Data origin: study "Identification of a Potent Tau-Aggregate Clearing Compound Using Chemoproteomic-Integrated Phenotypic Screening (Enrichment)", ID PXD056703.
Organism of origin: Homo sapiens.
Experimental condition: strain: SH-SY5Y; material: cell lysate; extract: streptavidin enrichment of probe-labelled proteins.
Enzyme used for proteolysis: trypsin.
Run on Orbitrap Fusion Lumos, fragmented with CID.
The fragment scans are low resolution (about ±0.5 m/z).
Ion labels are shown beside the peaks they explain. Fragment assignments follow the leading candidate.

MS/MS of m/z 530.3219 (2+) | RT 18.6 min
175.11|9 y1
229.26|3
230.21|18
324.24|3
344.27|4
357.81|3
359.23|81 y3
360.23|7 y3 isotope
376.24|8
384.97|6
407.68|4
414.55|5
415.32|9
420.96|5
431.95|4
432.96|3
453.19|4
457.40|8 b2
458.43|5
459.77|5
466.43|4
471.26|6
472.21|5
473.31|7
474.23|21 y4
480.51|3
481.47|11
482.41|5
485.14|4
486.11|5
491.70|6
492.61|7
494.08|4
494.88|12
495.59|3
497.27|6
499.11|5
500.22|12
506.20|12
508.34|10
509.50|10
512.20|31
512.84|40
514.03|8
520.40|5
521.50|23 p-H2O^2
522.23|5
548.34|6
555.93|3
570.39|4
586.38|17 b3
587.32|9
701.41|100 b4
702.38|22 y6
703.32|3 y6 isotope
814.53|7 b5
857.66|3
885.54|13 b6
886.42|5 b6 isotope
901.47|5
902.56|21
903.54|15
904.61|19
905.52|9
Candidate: K(+229.16)VEDLAR, probability 80%; anything else, probability 20%
Observed mass: 1058.629 Da